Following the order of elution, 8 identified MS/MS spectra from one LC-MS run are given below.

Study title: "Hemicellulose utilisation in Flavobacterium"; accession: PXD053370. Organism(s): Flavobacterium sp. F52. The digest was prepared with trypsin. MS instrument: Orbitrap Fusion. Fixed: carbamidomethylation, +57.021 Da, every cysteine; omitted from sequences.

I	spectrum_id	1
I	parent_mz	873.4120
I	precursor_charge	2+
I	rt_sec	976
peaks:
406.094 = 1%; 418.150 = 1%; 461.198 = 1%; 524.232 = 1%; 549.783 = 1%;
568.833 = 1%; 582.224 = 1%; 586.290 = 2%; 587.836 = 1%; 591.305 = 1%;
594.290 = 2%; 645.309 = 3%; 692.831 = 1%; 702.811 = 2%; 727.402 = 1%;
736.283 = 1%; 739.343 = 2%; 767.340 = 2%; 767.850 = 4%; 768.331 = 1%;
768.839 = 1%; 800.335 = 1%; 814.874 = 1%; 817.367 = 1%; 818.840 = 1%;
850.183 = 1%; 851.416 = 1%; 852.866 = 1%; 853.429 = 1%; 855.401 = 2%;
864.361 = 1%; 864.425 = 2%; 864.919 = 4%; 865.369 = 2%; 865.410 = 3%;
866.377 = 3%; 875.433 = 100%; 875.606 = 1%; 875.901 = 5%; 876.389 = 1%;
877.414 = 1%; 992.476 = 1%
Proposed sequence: IVEDHNGQVYVESEK (highly likely, 90%)
Chemical formula: C75H116N20O28; Monoisotopic mass: 1744.8268 Da; Precursor neutral mass: 1744.809 Da
Ion assignments:
864.919: precursor-NH3^2+
645.309: y11^2+
864.425: precursor-H2O^2+
767.340: y13^2+
702.811: y12^2+
594.290: b5
591.305: y5
853.429: y7
876.389: b8-NH3
992.476: b9

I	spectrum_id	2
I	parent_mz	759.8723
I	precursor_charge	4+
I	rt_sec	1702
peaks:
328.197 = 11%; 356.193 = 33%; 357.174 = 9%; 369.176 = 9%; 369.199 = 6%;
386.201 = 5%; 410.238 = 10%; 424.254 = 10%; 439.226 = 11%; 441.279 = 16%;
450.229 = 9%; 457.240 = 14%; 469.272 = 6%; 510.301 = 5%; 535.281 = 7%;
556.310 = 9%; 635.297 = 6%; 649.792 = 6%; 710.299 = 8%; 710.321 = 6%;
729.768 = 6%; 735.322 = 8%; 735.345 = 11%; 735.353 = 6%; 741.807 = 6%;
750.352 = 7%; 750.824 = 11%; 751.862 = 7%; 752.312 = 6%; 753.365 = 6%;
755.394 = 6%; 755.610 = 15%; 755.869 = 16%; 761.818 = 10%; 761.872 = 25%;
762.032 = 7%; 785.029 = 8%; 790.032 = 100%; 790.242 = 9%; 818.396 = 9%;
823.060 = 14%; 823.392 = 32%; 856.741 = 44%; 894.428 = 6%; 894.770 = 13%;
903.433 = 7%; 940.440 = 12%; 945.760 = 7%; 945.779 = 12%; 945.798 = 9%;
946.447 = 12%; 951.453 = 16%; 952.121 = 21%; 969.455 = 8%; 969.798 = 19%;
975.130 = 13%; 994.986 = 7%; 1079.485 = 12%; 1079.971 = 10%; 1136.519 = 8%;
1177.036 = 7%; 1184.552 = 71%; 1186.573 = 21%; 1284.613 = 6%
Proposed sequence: IAGNITVPLYDDRPVNHEEGFNEAHTK (highly likely, 90%)
Chemical formula: C133H202N38O44; Monoisotopic mass: 3035.4737 Da; Precursor neutral mass: 3035.460 Da
Ion assignments:
790.032: y20^3+
1184.552: y20^2+
856.741: y22^3+
356.193: b4
823.392: y21^3+ M+1
951.453: y25^3+
441.279: a5
755.610: precursor-NH3^4+
823.060: y21^3+
975.130: y26^3+
894.770: y23^3+ M+1
940.440: y16^2+
1079.485: y18^2+
328.197: a4
439.226: y4-NH3
903.433: y8
649.792: y11^2+
894.428: y23^3+
469.272: b5
1284.613: y22^2+
386.201: internal GNIT

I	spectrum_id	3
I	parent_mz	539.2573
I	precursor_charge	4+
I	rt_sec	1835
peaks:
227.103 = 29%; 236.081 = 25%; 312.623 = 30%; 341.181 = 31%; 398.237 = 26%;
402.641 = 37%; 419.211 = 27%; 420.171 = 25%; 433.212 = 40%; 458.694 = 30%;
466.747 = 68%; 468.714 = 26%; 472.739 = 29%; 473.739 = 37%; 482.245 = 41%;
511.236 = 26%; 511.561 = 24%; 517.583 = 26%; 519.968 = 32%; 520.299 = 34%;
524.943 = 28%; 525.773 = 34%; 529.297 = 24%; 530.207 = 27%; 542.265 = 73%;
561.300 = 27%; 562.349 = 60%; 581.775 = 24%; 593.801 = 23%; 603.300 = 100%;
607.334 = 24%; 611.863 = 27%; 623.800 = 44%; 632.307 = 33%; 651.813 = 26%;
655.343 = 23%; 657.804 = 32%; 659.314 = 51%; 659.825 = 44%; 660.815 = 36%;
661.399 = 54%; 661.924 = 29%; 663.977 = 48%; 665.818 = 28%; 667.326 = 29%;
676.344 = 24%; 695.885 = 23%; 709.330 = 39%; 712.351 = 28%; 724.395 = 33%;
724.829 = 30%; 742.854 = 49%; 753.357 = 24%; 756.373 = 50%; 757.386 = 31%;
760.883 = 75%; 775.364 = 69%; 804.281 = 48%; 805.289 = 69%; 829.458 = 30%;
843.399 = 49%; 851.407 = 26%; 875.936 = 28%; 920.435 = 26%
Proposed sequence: FQESITMAYHTFHGVETR (highly likely, 90%)
Chemical formula: C96H140N26O29S; Monoisotopic mass: 2153.0000 Da; Precursor neutral mass: 2153.000 Da
Ion assignments:
542.265: y9^2+
775.364: y13^2+
659.314: y11^2+
623.800: y10^2+
473.739: y8^2+
724.829: y12^2+
561.300: y5

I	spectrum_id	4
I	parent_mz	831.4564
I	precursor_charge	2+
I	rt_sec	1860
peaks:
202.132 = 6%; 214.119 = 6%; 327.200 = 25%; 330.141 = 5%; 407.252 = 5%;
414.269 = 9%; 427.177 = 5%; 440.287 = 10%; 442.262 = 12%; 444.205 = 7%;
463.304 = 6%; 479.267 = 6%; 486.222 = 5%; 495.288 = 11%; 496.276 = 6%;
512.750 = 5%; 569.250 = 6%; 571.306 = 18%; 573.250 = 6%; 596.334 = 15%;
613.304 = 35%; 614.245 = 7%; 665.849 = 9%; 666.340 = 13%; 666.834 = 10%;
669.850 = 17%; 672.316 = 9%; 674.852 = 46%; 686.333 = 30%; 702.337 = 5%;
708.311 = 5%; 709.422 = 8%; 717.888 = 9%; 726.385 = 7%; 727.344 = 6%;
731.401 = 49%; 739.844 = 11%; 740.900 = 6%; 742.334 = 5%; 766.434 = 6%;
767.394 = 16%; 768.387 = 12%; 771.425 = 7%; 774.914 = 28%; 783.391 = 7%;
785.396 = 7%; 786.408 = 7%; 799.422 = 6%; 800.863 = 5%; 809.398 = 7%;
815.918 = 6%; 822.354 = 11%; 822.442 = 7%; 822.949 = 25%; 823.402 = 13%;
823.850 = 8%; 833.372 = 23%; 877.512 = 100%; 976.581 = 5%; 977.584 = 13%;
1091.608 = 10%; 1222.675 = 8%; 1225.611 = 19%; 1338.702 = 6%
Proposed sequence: LSIQEDVPAITGYKK (almost certain, 99%)
Chemical formula: C75H124N18O24; Monoisotopic mass: 1660.9036 Da; Precursor neutral mass: 1660.898 Da
Ion assignments:
877.512: y8
731.401: y13^2+
674.852: y12^2+
686.333: b6
774.914: y14^2+
822.949: precursor-NH3^2+
571.306: b5
767.394: b7-H2O
596.334: y5
666.340: y12-NH3^2+
442.262: b4
768.387: b7-NH3
495.288: y4
1091.608: y10
665.849: y12-H2O^2+
414.269: a4
709.422: y6
822.442: precursor-H2O^2+
785.396: b7
976.581: y9

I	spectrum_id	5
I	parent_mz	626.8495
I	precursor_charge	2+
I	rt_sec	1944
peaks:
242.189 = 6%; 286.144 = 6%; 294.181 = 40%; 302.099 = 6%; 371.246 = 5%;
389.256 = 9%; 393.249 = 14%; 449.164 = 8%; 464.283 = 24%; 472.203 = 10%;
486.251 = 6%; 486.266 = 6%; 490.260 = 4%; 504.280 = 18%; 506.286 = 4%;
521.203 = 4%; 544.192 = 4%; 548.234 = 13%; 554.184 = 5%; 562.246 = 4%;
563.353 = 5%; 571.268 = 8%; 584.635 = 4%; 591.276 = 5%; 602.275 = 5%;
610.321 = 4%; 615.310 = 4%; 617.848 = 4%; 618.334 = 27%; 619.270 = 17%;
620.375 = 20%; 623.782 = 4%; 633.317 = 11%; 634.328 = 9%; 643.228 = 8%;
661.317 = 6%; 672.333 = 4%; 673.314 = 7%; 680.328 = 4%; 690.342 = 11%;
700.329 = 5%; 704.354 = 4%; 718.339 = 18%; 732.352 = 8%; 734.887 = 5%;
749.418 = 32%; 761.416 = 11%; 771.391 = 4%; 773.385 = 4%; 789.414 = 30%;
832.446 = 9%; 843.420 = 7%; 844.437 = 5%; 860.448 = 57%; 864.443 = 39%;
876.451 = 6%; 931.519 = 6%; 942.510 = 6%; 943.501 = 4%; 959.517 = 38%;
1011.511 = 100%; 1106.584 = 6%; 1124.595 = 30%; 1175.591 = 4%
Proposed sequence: KLFDEGVAVFK (almost certain, 99%)
Chemical formula: C60H93N13O16; Monoisotopic mass: 1251.6863 Da; Precursor neutral mass: 1251.684 Da
Ion assignments:
1011.511: y9
860.448: b8
294.181: y2
864.443: y8
959.517: b9
749.418: y7
1124.595: y10
789.414: b7
618.334: precursor-NH3^2+
464.283: y4
620.375: y6
504.280: b4
393.249: y3
761.416: a7
690.342: b6
633.317: b5
389.256: b3
449.164: internal FDEG
673.314: b6-NH3
843.420: b8-NH3
1106.584: b10
302.099: internal DEG
242.189: b2
931.519: a9
486.266: b4-H2O
563.353: y5
371.246: b3-H2O
672.333: b6-H2O
617.848: precursor-H2O^2+
615.310: b5-H2O

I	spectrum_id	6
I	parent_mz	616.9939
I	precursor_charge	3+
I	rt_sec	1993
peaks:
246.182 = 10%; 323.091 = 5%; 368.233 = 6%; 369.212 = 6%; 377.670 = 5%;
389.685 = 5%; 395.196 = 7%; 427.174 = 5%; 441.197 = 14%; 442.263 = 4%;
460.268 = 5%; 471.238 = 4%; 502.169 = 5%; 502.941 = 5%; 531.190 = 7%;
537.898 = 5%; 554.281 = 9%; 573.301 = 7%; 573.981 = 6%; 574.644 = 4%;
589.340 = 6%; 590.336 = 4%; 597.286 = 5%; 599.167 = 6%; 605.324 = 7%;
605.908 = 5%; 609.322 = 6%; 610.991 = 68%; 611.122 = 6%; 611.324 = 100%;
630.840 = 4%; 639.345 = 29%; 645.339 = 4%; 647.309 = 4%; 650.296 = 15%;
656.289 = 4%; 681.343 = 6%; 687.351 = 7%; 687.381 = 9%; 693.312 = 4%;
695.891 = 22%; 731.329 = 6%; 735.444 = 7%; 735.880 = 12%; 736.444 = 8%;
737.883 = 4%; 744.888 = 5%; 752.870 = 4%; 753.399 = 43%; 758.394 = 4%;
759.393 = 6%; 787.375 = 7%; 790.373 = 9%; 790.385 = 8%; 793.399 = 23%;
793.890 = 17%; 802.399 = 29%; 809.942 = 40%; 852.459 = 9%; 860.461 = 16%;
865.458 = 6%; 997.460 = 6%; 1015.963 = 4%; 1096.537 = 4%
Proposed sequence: ETLDLGRDDVFKVDVK (almost certain, 99%)
Chemical formula: C81H133N21O28; Monoisotopic mass: 1847.9629 Da; Precursor neutral mass: 1847.960 Da
Ion assignments:
611.324: precursor-NH3^3+
610.991: precursor-H2O^3+
753.399: y13^2+
809.942: y14^2+
802.399: b14^2+
639.345: y11^2+
793.399: b14-H2O^2+
695.891: y12^2+
793.890: b14-NH3^2+
860.461: y15^2+
441.197: b4-H2O
735.880: b13-H2O^2+
246.182: y2
554.281: b5-H2O
687.381: y12-NH3^2+
735.444: y6
997.460: b9-H2O
573.981: y15^3+
460.268: y4
744.888: b13^2+
442.263: y4-H2O
630.840: y11-NH3^2+
1096.537: b10-H2O

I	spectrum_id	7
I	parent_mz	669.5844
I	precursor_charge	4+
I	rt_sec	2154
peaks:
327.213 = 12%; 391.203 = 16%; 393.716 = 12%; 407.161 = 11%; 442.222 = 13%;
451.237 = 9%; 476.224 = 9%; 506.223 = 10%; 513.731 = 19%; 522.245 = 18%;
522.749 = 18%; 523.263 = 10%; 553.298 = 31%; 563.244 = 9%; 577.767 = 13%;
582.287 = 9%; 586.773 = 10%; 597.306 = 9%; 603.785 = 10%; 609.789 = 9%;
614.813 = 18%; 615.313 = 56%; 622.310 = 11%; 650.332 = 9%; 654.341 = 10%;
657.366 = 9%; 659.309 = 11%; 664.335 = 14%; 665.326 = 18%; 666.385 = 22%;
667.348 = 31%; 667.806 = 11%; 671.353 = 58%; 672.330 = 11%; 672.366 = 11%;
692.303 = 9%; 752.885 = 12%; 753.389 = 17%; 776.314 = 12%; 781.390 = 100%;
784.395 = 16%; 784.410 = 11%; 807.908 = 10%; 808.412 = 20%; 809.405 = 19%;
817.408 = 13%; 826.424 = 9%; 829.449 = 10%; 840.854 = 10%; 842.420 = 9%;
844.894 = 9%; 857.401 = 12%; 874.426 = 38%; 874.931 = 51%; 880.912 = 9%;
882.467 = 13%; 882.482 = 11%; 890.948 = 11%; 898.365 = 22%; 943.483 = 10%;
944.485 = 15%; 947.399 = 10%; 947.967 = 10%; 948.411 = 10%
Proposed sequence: AVRPENNFDQYIGEVNYIDYKK (almost certain, 99%)
Chemical formula: C121H179N31O38; Monoisotopic mass: 2674.3027 Da; Precursor neutral mass: 2674.308 Da
Ion assignments:
781.390: b7
671.353: y11^2+
874.931: y14^2+ M+1
874.426: y14^2+
667.348: b6
553.298: b5
666.385: y5
808.412: y13-NH3^2+
513.731: b9-NH3^2+
522.749: b9^2+ M+1
522.245: b9^2+
614.813: y10^2+
665.326: precursor-NH3^4+
753.389: y12^2+ M+1
391.203: b7^2+
577.767: b10-NH3^2+
327.213: b3
752.885: y12^2+
667.806: b11^2+
506.223: internal EVNY
947.967: y15^2+
807.908: y13-H2O^2+
829.449: y6
943.483: y7
650.332: b6-NH3

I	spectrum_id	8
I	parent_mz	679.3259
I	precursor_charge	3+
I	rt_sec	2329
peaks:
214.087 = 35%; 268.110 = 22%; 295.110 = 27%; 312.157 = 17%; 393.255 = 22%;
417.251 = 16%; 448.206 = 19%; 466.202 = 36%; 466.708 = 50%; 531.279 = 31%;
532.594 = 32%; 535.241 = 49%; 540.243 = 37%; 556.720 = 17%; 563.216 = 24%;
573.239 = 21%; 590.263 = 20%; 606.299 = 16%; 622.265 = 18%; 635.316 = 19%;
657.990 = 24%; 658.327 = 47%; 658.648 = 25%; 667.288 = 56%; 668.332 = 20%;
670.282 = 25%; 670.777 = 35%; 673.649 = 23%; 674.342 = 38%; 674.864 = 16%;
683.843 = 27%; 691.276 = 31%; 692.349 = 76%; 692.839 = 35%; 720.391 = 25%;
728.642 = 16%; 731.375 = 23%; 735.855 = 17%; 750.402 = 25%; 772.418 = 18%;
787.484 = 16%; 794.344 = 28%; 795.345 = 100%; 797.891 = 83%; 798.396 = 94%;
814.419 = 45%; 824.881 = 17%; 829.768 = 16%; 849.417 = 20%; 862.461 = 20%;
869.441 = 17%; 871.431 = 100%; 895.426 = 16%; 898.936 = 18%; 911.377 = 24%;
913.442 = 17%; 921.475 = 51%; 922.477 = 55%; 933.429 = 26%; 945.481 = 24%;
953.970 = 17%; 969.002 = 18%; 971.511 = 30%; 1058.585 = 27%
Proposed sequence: FM(+15.99)FPNPNDIYLHDTPAK (highly likely, 90%)
Chemical formula: C94H134N22O27S; Monoisotopic mass: 2034.9509 Da; Precursor neutral mass: 2034.956 Da
Ion assignments:
871.431: y15^2+
798.396: y14^2+ M+1
797.891: y14^2+
692.349: y12^2+
658.327: precursor-CH4SO^3+ M+1
531.279: y5
683.843: y12-NH3^2+
295.110: b2
657.990: precursor-CH4SO^3+
673.649: precursor-NH3^3+
668.332: y6
635.316: y11-NH3^2+